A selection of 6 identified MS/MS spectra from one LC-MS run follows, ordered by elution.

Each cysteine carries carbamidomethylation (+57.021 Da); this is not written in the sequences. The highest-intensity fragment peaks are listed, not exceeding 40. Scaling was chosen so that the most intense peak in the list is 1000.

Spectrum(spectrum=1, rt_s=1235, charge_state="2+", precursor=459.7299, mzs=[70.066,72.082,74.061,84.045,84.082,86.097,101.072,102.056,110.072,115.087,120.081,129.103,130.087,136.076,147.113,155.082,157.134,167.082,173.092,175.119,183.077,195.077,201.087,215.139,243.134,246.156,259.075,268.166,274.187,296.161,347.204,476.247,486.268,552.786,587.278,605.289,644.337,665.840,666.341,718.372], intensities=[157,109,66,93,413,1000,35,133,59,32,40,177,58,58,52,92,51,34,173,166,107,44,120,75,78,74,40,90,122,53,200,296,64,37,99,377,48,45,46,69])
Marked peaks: 86.097 is imm. L/I, 605.289 is y5, 476.247 is y4, 347.204 is y3, 173.092 is a2, 175.119 is y1, 102.056 is a1, 201.087 is b2, 183.077 is b2-H2O, 587.278 is y5-H2O, 84.045 is imm. E-H2O, 243.134 is internal IE, 215.139 is internal IE-CO, 246.156 is y2, 718.372 is y6, 74.061 is imm. T, 296.161 is b3-H2O
Plausible peptides:
* EAIEETAR (prob. 0.99)
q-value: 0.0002 | Protein's organism: Sparus aurata | Precursor neutral mass: 917.445 Da

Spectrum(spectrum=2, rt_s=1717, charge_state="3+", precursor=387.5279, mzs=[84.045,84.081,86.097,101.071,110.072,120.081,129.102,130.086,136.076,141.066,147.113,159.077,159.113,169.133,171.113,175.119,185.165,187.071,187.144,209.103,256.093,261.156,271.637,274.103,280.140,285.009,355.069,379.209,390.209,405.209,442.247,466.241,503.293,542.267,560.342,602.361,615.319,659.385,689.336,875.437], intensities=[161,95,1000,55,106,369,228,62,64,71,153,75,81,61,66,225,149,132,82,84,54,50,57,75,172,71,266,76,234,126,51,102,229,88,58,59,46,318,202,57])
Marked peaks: 120.081 is imm. F, 129.102 is a2, 175.119 is y1, 689.336 is y5, 84.045 is imm. E-H2O, 405.209 is y3, 110.072 is imm. H, 542.267 is y4, 274.103 is internal GES, 875.437 is y7, 271.637 is y4(2+), 256.093 is internal GES-H2O
Plausible peptides:
* VGESVFHTER (prob. 0.99)
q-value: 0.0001 | Protein's organism: Sparus aurata | Precursor neutral mass: 1159.562 Da

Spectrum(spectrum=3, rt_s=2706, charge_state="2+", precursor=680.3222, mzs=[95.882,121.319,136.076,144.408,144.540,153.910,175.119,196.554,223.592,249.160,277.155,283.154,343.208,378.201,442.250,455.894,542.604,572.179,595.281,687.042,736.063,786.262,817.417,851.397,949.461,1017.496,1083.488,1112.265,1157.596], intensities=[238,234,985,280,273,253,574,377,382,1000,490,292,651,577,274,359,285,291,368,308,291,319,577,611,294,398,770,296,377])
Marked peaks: 249.160 is a2, 136.076 is imm. Y, 1083.488 is y8, 851.397 is y6, 378.201 is b3, 175.119 is y1, 277.155 is b2, 595.281 is y4
Plausible peptides:
* YITMQQEYQR (prob. 0.99)
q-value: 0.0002 | Protein's organism: Sparus aurata | Precursor neutral mass: 1358.630 Da

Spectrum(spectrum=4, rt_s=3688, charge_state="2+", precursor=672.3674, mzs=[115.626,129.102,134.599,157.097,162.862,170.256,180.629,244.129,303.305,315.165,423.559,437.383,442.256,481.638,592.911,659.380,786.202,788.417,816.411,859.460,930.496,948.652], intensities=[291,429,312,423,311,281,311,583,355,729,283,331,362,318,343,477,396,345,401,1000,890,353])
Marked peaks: 859.460 is y8, 930.496 is y9, 315.165 is b4, 244.129 is b3, 659.380 is y6, 788.417 is y7
Plausible peptides:
* TAAAVAAESGILNR (prob. 0.90)
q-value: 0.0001 | Protein's organism: Sparus aurata | Precursor neutral mass: 1342.720 Da

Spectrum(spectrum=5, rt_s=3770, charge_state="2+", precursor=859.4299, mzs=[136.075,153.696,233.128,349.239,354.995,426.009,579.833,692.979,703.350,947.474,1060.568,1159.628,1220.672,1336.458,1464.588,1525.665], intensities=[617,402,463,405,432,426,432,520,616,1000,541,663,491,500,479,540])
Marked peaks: 947.474 is y7, 1159.628 is y9, 136.075 is imm. Y, 703.350 is y5, 1060.568 is y8
Plausible peptides:
* VSQEDVLMLHQQYK (prob. 0.90)
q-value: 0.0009 | Protein's organism: Sparus aurata | Precursor neutral mass: 1716.845 Da

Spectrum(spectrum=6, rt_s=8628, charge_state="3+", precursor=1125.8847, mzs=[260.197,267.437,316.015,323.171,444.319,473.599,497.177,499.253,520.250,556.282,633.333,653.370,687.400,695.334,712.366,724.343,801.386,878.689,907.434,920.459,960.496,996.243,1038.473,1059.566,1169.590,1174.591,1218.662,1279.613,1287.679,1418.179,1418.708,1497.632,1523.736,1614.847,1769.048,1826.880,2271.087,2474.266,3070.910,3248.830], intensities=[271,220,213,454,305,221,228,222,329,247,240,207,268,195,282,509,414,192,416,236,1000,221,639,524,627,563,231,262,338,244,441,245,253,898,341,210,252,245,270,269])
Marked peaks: 960.496 is y9, 1614.847 is y15, 1038.473 is b10, 1169.590 is y21(2+), 1174.591 is y11, 1059.566 is y10, 724.343 is internal PPQQCL, 323.171 is internal PPQ, 1418.708 is y13, 907.434 is b9, 1287.679 is y12, 444.319 is y4, 260.197 is y2, 687.400 is y6, 556.282 is internal PVMLD
Plausible peptides:
* LALYTACGGMPPQQCLPVMLDVGTDNEALLK (prob. 0.90)
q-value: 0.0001 | Protein's organism: Sparus aurata | Precursor neutral mass: 3374.632 Da

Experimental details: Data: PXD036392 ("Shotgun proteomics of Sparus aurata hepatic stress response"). Species of origin: Sparus aurata. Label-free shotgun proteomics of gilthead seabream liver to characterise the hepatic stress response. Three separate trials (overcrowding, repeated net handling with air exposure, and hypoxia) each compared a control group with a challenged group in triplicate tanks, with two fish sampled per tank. Conditions of this sample: material: liver; trial: net handling; time: 45 days. The proteins were cleaved with trypsin. Instrument: Q Exactive.